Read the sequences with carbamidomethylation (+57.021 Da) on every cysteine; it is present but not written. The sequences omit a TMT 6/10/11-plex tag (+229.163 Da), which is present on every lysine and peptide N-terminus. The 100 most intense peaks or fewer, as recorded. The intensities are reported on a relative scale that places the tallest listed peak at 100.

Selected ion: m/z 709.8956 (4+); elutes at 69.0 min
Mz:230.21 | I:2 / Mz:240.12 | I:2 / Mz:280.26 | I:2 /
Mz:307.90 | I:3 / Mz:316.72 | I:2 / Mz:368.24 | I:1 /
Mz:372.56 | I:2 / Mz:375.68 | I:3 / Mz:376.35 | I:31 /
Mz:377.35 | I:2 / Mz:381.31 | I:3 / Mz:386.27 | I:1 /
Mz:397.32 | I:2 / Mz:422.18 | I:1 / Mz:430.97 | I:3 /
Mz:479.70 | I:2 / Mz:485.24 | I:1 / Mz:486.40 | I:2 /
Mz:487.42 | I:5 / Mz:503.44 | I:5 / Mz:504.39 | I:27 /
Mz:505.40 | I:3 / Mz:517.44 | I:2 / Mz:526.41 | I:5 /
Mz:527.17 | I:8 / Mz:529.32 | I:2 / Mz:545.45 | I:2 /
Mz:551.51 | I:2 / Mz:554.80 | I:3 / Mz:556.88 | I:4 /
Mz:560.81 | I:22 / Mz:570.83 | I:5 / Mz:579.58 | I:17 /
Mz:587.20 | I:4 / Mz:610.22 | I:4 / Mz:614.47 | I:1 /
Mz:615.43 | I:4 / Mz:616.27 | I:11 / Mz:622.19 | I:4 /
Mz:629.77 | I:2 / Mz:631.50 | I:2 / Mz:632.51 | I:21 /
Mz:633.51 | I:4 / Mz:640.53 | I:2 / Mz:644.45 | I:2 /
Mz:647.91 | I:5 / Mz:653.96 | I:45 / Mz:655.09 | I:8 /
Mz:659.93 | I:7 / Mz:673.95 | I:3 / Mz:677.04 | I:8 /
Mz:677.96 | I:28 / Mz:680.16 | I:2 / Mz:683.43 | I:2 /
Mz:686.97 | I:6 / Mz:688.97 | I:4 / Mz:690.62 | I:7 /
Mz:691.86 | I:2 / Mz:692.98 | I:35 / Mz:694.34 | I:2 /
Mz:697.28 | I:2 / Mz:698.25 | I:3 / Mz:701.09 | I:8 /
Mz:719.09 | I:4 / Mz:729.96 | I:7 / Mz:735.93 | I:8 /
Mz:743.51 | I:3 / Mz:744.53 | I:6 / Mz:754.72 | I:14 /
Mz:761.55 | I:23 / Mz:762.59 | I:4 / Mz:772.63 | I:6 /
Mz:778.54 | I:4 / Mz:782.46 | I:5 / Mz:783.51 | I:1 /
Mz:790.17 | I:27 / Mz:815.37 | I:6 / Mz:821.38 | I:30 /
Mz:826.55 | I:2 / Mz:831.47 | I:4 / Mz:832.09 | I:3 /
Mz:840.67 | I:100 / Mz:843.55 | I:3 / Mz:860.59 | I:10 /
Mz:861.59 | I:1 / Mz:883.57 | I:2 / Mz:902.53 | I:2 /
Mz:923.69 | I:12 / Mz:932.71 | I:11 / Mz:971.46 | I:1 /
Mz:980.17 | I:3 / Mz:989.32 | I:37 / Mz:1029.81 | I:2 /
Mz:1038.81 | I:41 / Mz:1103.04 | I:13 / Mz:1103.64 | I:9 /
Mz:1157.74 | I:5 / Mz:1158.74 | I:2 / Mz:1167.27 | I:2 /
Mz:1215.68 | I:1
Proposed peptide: NSVERPAEPVAGAATPSLVEQQK
Reliability: 99%
Other candidates: none
PTMs: only the fixed ones
Chemical formula: C117[13C]8H208N32[15N]2O40
Precursor error: +1.3 ppm
Protein: Death-inducer obliterator 1 (DIDO1, Q9BTC0)
Location: 1455-1477
Measured neutral mass: 2835.553 Da
Residues the ladder does not order: N1-E8, P9-A11, P16-S17
Peak annotations:
- 840.67: b15 2+
- 1038.81: b19 2+
- 989.32: b18 2+
- 376.35: y1
- 790.17: b14 2+
- 504.39: y2
- 761.55: y4
- 632.51: y3
- 579.58: y8 2+
- 754.72: b13 2+
- 1103.04: b20 2+
- 923.69: b17-H2O 2+
- 932.71: b17 2+
- 860.59: y5
- 701.09: y11 2+
- 690.62: b11 2+
- 744.53: y4-NH3
- 1157.74: y8
- 633.51: y3 isotope
- 719.09: b12 2+
- 615.43: y3-NH3
- 762.59: y4 isotope
- 556.88: b8 2+
- 381.31: y4 2+
- 505.40: y2 isotope
- 843.55: y5-NH3
- 743.51: y4-H2O
- 377.35: y1 isotope
- 1158.74: y8 isotope
- 861.59: y5 isotope

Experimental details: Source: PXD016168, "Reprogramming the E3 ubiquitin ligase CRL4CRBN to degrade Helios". Organism: Homo sapiens. Digestion enzyme: trypsin. The instrument was Orbitrap Fusion Lumos, and the fragmentation method was CID. Low-resolution MS/MS; allow 0.5 m/z on fragment masses.